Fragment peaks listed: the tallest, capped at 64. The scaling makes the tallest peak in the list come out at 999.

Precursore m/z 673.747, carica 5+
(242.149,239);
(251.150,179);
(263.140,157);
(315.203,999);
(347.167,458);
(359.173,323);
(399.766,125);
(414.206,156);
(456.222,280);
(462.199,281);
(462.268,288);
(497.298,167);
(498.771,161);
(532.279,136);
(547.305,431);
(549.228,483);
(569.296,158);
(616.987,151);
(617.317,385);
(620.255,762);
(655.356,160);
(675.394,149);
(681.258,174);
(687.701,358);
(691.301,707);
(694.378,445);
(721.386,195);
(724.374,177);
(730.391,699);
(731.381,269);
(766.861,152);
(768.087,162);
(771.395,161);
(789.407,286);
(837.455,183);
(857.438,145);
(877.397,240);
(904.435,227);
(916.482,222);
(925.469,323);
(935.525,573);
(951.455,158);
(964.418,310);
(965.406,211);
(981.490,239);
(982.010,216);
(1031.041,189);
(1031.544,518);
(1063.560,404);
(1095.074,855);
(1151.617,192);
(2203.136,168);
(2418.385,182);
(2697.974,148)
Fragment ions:
y3 +GDR	347.167
y4 +N(+0.98)	462.199
y5 +S	549.228
y6 +A	620.255
y7 +A	691.301
y8 +W	877.397
y9 +S	964.418
b7^2+	456.222
b15^3+	616.987
b17^2+ +IV	1031.041
b17^3+	687.701
b18^2+ +Q	1095.074
b18^3+	730.391
b19^2+ +I	1151.617
b19^3+	768.087
Assignment: LRDELM(+15.99)HLIDVERPDIVQIVSWAASN(+0.98)GDR
How sure: very likely
PTMs: oxidation on M6 and deamidation on N26 | Molecular formula: C145H234N42O48S | Monoisotopic mass: 3363.6881 Da | Explained intensity: 38% | Source protein: Transcription elongation factor GreB (greB, Q1LQ31)

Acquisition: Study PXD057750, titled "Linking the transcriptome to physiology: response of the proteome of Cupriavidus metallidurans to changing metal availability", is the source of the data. The sample was sourced from Cupriavidus metallidurans CH34. Conditions of this sample: medium: Tris-buffered mineral salt medium with sodium gluconate. Protease: trypsin. Instrument: Orbitrap Exploris 480 (fragmentation by HCD).